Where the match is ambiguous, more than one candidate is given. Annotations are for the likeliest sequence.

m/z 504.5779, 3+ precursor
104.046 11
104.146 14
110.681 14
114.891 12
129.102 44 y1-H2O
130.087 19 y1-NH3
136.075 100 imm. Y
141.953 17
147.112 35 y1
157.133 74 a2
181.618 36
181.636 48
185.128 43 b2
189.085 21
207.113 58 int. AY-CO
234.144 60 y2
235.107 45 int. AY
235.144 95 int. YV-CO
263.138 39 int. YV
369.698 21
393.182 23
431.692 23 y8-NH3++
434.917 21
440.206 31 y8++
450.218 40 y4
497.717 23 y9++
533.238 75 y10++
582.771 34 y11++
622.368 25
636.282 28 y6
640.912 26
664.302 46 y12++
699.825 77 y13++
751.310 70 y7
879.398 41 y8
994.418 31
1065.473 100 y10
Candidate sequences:
1. IAYVADKDADSESK 99%
Chemical formula: C64H102N16O26
Theoretical neutral mass: 1510.7151 Da
Matched intensity: 79%
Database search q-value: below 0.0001
Precursor neutral mass: 1510.712 Da

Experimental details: In terms of species, the sample is from Arabidopsis thaliana. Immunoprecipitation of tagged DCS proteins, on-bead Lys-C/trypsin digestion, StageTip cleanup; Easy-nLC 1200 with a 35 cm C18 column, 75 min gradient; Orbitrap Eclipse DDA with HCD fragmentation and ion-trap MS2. Sample details: genotype: DCS2 overexpression (YFP tag); treatment: immunoprecipitation bait DCS2 (YFP tag). Enzyme used for proteolysis: trypsin. Tandem mass spectra were obtained by HCD.